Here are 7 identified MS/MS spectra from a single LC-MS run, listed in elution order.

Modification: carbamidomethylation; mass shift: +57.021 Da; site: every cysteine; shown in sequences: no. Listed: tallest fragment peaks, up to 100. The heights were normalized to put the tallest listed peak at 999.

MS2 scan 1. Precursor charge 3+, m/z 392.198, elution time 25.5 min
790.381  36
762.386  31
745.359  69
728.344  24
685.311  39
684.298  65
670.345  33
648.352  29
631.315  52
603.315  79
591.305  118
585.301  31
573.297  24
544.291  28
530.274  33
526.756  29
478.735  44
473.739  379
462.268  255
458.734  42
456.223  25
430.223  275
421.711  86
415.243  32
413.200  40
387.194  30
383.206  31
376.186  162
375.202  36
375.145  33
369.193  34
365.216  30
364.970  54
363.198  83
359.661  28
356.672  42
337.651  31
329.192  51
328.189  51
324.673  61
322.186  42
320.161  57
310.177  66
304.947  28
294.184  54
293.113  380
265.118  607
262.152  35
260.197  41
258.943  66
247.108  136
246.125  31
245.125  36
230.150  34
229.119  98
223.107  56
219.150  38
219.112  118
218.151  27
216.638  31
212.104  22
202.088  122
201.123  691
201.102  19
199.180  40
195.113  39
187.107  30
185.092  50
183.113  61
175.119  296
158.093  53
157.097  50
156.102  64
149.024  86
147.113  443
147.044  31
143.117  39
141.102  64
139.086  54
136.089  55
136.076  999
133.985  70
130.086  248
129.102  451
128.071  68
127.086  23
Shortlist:
  DLSPNSETRR 0.99
Mods: none; Chemical formula: C46H79N17O19; Precursor neutral mass: 1173.572 Da
Explained peaks: 158.093 y1-17; 175.119 y1; 201.123 a2; 216.638 y3^2; 229.119 b2; 324.673 y5^2; 413.200 b4; 415.243 y3-17; 421.711 y7-17^2; 430.223 y7^2; 473.739 y8^2; 631.315 y5-17; 745.359 y6-17; 762.386 y6

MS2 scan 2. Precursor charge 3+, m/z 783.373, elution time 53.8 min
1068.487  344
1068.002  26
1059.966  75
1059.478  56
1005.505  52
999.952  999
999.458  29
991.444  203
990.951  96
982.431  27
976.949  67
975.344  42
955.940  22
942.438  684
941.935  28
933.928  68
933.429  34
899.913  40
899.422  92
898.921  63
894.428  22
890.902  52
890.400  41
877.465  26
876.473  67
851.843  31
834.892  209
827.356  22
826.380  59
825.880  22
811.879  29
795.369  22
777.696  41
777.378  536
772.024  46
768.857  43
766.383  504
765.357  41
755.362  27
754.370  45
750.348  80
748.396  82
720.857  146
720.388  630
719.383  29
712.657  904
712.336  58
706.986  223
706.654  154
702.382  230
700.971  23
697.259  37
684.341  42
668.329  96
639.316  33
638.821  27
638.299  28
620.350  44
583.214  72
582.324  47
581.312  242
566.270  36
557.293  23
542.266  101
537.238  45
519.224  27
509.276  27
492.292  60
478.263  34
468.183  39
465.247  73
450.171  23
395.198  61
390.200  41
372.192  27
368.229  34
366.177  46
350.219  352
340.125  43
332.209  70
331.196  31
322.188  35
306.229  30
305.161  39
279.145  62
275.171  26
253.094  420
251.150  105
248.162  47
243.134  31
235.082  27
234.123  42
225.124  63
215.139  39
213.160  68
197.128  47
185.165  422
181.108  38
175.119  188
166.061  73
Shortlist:
  VIHDSQN(deam)NYDREQQQGLFR 0.99
Mods: deamidation on N7; Chemical formula: C99H150N32O35; Precursor neutral mass: 2347.097 Da
Explained peaks: 175.119 y1; 185.165 a2; 213.160 b2; 251.150 internal IH; 253.094 internal HD; 305.161 y2-17; 322.188 y2; 332.209 b3-18; 340.125 internal HDS; 350.219 b3; 366.177 internal IHD; 465.247 b4; 468.183 internal HDSQ; 492.292 y4; 542.266 internal REQQ; 581.312 y9^2; 620.350 y5; 638.821 y10^2; 712.657 y17^3; 750.348 y18^3; 768.857 y12-17^2; 777.378 y12^2; 777.696 parent-17^3; 795.369 b7; 825.880 y13-18^2; 826.380 y13-17^2; 834.892 y13^2; 876.473 y7; 890.400 y14-17^2; 890.902 y14-17^2 iso1; 898.921 y14^2; 899.422 y14^2 iso1; 933.429 y15-18^2; 933.928 y15-17^2; 942.438 y15^2; 990.951 y16-18^2; 991.444 y16-17^2; 999.952 y16^2; 1005.505 y8; 1059.478 y17-18^2; 1059.966 y17-17^2; 1068.487 y17^2

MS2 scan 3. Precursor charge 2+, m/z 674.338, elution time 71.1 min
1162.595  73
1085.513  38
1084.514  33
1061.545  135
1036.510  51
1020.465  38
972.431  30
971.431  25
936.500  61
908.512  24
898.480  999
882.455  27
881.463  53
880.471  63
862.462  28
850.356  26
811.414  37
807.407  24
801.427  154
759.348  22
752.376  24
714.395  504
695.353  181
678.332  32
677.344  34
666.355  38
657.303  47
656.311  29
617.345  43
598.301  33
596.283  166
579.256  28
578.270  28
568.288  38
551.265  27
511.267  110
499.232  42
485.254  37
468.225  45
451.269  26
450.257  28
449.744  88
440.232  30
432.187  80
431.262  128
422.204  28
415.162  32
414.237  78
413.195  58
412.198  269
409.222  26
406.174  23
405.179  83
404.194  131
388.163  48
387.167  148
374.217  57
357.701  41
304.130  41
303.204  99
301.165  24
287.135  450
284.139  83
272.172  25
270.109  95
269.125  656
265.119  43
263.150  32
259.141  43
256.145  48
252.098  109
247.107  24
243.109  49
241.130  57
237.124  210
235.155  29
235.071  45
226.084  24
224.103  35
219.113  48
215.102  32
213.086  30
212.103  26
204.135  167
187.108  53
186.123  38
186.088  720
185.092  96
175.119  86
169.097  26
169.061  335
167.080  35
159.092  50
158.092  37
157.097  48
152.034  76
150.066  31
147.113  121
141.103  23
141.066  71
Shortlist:
  GQTYPSPWQVGK 0.99
Mods: none; Chemical formula: C62H90N16O18; Precursor neutral mass: 1346.661 Da
Explained peaks: 147.113 y1; 157.097 internal VG; 158.092 a2; 159.092 immonium W; 167.080 internal PS-18; 169.061 b2-17; 185.092 internal PS; 186.088 b2; 186.123 y2-18; 187.108 y2-17; 204.135 y2; 237.124 internal TY-28; 247.107 internal TY-18; 256.145 internal PW-28; 259.141 a3; 265.119 internal TY; 269.125 b3-18; 270.109 b3-17; 284.139 internal PW; 287.135 b3; 303.204 y3; 357.701 y6^2; 412.198 internal PWQ; 414.237 y4-17; 431.262 y4; 432.187 b4-18; 449.744 y8^2; 468.225 internal PSPW; 499.232 internal SPWQ; 511.267 internal PWQV; 568.288 internal PWQVG; 596.283 internal PSPWQ; 617.345 y5; 695.353 internal PSPWQV; 714.395 y6; 801.427 y7; 880.471 y8-18; 898.480 y8; 1061.545 y9; 1162.595 y10

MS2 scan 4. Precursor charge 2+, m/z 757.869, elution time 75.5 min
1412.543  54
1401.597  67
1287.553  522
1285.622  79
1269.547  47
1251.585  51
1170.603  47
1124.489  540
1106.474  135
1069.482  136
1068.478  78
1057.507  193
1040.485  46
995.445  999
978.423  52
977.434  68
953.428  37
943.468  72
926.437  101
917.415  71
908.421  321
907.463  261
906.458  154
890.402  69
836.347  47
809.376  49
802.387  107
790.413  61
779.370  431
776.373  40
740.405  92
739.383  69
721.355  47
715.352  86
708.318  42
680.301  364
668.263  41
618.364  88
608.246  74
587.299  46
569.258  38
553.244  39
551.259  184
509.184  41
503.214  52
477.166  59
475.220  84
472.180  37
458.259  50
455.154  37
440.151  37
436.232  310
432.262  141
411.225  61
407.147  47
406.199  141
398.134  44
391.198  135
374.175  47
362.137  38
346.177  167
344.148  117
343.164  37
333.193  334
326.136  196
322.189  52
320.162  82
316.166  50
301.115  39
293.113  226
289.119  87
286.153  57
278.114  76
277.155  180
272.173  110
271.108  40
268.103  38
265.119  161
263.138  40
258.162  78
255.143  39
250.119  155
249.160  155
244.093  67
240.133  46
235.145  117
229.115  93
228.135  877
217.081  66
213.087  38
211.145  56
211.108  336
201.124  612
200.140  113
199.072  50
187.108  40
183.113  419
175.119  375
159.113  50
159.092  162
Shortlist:
  LNYKSEVEDNFR selected as M+1 0.99
Mods: none; Chemical formula: C66H100N18O23; Precursor neutral mass: 1513.723 Da (M+1 peak)
Explained peaks: 175.119 y1; 200.140 a2; 211.108 b2-17; 228.135 b2; 322.189 y2; 326.136 internal VED-18; 344.148 internal VED; 374.175 b3-17; 391.198 b3; 436.232 y3; 551.259 y4; 680.301 y5; 779.370 y6; 890.402 y7-18; 908.421 y7; 977.434 y8-18; 978.423 y8-17; 995.445 y8

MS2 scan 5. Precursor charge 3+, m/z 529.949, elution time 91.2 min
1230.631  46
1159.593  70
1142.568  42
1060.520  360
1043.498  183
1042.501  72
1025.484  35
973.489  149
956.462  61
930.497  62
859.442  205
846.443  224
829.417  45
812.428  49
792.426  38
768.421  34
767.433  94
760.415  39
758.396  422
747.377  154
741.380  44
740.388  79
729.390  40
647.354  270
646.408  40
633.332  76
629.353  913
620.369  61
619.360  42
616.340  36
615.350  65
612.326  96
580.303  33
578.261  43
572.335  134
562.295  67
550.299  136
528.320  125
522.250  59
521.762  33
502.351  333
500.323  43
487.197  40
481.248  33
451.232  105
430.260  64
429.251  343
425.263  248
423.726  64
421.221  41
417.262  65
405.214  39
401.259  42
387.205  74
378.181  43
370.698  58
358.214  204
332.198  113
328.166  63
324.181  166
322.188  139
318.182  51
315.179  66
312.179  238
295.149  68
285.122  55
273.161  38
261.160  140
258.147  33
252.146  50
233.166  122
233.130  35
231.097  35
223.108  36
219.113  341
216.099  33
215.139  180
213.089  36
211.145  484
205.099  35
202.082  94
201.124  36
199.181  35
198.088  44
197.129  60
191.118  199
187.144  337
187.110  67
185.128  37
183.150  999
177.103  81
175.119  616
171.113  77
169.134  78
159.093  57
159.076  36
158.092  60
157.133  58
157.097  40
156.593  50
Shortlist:
  PLFAVSNTEGFLHR 0.99
Mods: none; Chemical formula: C73H110N20O20; Precursor neutral mass: 1586.825 Da
Explained peaks: 156.593 y2^2; 158.092 y1-17; 171.113 internal AV; 175.119 y1; 177.103 internal GF-28; 183.150 a2; 187.110 internal VS; 191.118 internal FA-28; 198.088 internal NT-18; 202.082 internal SN; 205.099 internal GF; 211.145 b2; 213.089 internal TE-18; 216.099 internal NT; 219.113 internal FA; 231.097 internal TE; 233.166 internal LF-28; 258.147 internal AVS; 261.160 internal LF; 295.149 y2-17; 312.179 y2; 315.179 y5^2; 318.182 internal FAV; 332.198 internal LFA; 358.214 b3; 370.698 y6-18^2; 401.259 a4; 405.214 internal FAVS; 421.221 y7-18^2; 425.263 y3; 429.251 b4; 500.323 a5; 521.762 y9-18^2; 522.250 y9-17^2; 528.320 b5; 572.335 y4; 580.303 y10^2; 612.326 y5-17; 615.350 b6; 629.353 y5; 729.390 b7; 740.388 y6-18; 758.396 y6; 812.428 b8-18; 859.442 y7; 956.462 y8-17; 973.489 y8; 1042.501 y9-18; 1043.498 y9-17; 1060.520 y9; 1142.568 y10-17; 1159.593 y10; 1230.631 y11

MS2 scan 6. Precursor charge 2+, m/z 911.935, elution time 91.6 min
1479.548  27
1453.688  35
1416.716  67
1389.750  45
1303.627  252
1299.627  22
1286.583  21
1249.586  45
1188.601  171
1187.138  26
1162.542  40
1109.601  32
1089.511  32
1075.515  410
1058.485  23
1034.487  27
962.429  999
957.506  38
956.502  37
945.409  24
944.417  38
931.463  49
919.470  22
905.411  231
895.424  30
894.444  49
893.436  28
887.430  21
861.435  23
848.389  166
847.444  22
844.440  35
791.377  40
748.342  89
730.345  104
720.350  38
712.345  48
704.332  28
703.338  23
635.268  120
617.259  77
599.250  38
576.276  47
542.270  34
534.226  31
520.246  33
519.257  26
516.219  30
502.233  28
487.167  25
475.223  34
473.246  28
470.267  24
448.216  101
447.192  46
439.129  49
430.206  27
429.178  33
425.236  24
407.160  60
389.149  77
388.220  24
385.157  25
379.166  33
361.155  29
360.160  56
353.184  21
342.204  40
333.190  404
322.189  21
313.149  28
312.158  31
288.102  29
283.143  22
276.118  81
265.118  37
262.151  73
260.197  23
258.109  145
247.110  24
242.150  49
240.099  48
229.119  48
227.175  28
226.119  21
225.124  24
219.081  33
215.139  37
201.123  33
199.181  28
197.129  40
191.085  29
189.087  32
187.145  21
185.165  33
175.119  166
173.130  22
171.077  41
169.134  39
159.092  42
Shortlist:
  TSSMLDLIGGGSQQN(deam)ASR 0.99
Mods: deamidation on N15; Chemical formula: C72H123N23O30S; Precursor neutral mass: 1821.855 Da
Explained peaks: 171.077 b2-18; 175.119 y1; 189.087 b2; 191.085 internal SM-28; 199.181 internal LI-28; 201.123 internal LD-28; 219.081 internal SM; 227.175 internal LI; 229.119 internal LD; 258.109 b3-18; 262.151 y2; 276.118 b3; 333.190 y3; 342.204 internal LDL; 360.160 internal MLD; 379.166 a4; 389.149 b4-18; 407.160 b4; 430.206 y4-18; 447.192 internal SMLD; 448.216 y4; 473.246 internal MLDL; 502.233 b5-18; 520.246 b5; 576.276 y5; 617.259 b6-18; 635.268 b6; 704.332 y6; 730.345 b7-18; 791.377 y7; 848.389 y8; 861.435 b8; 905.411 y9; 944.417 y10-18; 945.409 y10-17; 962.429 y10; 1058.485 y11-17; 1075.515 y11; 1188.601 y12; 1286.583 y13-17; 1303.627 y13; 1416.716 y14

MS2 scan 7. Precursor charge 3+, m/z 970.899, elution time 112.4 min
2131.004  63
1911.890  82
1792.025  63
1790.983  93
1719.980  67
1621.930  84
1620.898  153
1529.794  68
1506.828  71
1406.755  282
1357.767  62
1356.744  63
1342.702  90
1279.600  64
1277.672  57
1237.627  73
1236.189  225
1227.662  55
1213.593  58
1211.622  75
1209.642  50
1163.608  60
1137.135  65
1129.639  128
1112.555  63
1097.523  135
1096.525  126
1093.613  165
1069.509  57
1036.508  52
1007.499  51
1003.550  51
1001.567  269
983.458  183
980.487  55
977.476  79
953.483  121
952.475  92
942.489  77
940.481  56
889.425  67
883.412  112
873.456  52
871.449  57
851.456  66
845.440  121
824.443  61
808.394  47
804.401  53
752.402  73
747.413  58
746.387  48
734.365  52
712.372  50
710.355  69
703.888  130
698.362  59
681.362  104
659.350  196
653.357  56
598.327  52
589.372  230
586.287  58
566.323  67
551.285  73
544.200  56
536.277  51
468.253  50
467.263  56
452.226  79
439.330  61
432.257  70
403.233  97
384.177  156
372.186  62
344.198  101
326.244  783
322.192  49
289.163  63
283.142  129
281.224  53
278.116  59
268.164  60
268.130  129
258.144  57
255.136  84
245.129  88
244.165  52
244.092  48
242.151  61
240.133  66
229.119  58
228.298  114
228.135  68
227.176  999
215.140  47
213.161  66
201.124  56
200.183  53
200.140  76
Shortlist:
  LLVLPTSPGQIAVTYNIKPESVPFVVK selected as M+1 0.90
Mods: none; Chemical formula: C138H225N31O37; Precursor neutral mass: 2909.675 Da (M+1 peak)
Explained peaks: 227.176 b2; 283.142 internal PGQ; 326.244 b3; 344.198 internal VPF; 439.330 b4; 467.263 internal PGQIA; 589.372 y5; 1001.567 y9; 1093.613 y20^2; 1137.135 y21^2; 1227.662 y23-17^2; 1236.189 y23^2; 1620.898 y14; 1719.980 y15; 1790.983 y16

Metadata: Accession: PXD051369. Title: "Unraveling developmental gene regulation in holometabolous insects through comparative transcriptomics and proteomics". Sample organism: Bombyx mori. The sample: material: whole animal; time: egg, freshly laid (white); stage: egg. The proteins underwent trypsin digestion. Instrument and fragmentation method: Orbitrap Exploris 480, HCD.